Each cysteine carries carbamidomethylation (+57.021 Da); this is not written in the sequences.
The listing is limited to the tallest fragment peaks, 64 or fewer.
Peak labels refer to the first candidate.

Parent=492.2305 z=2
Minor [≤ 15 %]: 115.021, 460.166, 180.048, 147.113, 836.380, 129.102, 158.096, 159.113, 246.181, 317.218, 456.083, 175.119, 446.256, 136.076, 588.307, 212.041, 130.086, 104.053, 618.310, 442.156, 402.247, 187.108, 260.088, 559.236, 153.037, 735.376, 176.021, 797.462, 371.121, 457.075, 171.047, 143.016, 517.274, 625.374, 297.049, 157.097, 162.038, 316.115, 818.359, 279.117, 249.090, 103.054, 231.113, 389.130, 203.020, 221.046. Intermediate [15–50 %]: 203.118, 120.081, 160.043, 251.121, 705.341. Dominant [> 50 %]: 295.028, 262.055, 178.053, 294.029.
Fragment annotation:
147.113 → y1 +K
246.181 → y2 +V
317.218 → y3 +A
446.256 → y4 +E
618.310 → y6 +GD
705.341 → y7 +S
836.380 → y8 +M
279.117 → b2 +FM
129.102 → y1-H2O
130.086 → y1-NH3
251.121 → a2
104.053 → imm. M
120.081 → imm. F
Best match: FMSGDEAVK, 0.99
Elemental formula: C42H66N10O15S
Calculated mass: 982.4430 Da
Precursor error: +3.5 ppm
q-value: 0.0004
Stretches of unproven order: G4-D5

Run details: Digest: trypsin. Acquired on Orbitrap Fusion. Peaks come from MaxQuant's processed lists, in which most multiply charged fragments are given as 1+.